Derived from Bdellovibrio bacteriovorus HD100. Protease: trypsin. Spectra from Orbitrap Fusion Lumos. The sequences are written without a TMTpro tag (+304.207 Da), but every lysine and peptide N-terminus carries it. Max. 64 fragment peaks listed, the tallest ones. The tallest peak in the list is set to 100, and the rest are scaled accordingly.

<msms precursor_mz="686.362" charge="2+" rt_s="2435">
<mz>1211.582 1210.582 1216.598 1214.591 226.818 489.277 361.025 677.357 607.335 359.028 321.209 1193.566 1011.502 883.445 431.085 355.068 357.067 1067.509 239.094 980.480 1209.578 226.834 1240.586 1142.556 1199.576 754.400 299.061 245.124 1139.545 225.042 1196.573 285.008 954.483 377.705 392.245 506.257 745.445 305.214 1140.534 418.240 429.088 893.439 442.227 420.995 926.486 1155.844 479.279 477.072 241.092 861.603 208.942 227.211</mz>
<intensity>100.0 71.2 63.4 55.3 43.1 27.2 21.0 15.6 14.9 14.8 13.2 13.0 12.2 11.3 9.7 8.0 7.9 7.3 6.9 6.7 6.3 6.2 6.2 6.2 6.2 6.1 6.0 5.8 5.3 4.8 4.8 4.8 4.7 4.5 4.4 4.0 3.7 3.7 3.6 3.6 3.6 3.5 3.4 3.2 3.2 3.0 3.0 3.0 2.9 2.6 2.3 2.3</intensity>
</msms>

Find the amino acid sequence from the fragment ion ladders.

Precursor m/z 686.362 at 2+ works out to 1370.709 Da neutral mass.

y series, C-terminal residue first, counted from water plus a proton (19.018):
y? 418.240: +399.222 = a gap, not read here
y? 489.277: +71.037 = A
y? 893.439: +404.162 = a gap, not read here
y? 980.480: +87.041 = S
The gap from the last y ion to the whole peptide (MH+) is 391.24, which corresponds to S with the terminal +304.21

Series: b; read from: N-terminus; start: a proton (1.007):
b1 392.245: +391.238 = S with the terminal +304.21
b2 479.279: +87.034 = S
b3 607.335: +128.056 = Q
b4 754.400: +147.065 = F
b5 883.445: +129.045 = E
b6 954.483: +71.038 = A
b7 1011.502: +57.019 = G
Gap from the last b ion to MH+ - H2O: 342.20 = a gap, not read here

Reading, N- to C-terminus: SSQFEAG{342.20} (unresolved stretches are given as masses).

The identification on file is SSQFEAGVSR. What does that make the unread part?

Gap 342.20 -> VSR (342.202)
Total: 1370.711 Da calculated, 1370.709 Da from the precursor.

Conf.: very strong, 99%
Peak annotations: 245.124 [y2-NH3], 305.214 [intact tag], 392.245 [b1], 418.240 [y4], 479.279 [b2], 489.277 [y5], 607.335 [b3], 677.357 [prec-H2O 2+], 754.400 [b4], 883.445 [b5], 893.439 [y8], 926.486 [a6], 954.483 [b6], 980.480 [y9], 1011.502 [b7]